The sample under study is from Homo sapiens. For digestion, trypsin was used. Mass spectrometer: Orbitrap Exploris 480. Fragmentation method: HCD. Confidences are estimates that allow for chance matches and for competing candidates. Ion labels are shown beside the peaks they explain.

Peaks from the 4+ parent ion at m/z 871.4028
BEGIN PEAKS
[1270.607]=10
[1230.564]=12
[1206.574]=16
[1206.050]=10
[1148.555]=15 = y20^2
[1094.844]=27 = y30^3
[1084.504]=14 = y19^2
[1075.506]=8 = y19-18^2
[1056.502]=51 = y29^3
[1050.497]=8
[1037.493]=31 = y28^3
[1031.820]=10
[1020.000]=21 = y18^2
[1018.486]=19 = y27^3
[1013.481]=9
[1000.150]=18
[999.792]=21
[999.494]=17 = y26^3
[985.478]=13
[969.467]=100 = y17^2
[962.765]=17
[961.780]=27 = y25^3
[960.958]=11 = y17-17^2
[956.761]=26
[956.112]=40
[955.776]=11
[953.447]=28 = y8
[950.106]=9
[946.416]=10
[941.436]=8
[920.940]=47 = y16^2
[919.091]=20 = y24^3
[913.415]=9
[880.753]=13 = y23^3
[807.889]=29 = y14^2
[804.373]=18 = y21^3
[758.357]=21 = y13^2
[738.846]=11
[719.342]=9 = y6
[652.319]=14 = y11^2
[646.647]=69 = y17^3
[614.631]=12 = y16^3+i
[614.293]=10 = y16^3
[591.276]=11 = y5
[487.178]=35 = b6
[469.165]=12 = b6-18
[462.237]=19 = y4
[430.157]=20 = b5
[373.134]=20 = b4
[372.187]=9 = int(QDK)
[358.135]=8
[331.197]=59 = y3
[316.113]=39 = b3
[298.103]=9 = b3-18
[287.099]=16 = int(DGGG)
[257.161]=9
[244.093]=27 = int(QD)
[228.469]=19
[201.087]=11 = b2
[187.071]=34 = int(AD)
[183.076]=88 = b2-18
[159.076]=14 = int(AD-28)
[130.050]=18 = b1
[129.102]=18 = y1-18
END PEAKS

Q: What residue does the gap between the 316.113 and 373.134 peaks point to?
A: The gap comes to 57.021. The residue that fits is glycine (G), residue mass 57.021.

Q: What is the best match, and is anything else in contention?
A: [Acetyl]-SADGGGIQDTQDKETPPEVPDRGHPHQEMPSK
Match confidence: 0.99

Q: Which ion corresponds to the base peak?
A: m/z 969.467 is labelled y17^2, which refers to the last 17 residues (PPEVPDRGHPHQEMPSK), charge 2+.

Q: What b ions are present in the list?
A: b1, b2, b3, b4, b5 and b6.

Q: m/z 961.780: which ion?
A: m/z 961.780 is due to y25^3, that is, the last 25 residues (QDTQDKETPPEVPDRGHPHQEMPSK), charge 3+.

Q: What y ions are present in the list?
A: y3, y4, y5, y6, y8, y11, y13, y14, y16, y17, y18, y19, y20, y21, y23, y24, y25, y26, y27, y28, y29 and y30.